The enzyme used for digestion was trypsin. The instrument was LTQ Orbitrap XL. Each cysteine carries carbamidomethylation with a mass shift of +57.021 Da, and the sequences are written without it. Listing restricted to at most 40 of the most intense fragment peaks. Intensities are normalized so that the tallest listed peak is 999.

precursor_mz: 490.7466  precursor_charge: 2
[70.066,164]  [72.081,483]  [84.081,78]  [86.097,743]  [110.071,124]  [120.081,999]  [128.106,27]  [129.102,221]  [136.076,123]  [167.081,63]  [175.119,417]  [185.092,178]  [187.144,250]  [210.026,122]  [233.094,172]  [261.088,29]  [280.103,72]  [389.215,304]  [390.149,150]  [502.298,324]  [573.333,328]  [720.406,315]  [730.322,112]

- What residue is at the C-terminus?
  Arginine (R).

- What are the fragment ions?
  175.119 [y_1] | 389.215 [y_3] | 502.298 [y_4] | 573.333 [y_5] | 720.406 [y_6] | 261.088 [b_2] | 390.149 [b_3-18] | 233.094 [a_2] | 72.081 [Imm-V] | 86.097 [Imm-L/I] | 120.081 [Imm-F]

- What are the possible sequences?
  EMFAIVDR, almost certain

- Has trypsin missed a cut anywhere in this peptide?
  Count: 0.

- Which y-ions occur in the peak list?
  y1, y3, y4, y5 and y6.

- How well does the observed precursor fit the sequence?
  Theory gives m/z 490.7471; the error is then -1.1 ppm.

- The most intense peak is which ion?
  Assignment for m/z 120.081: Imm-F, i.e. the immonium ion of phenylalanine.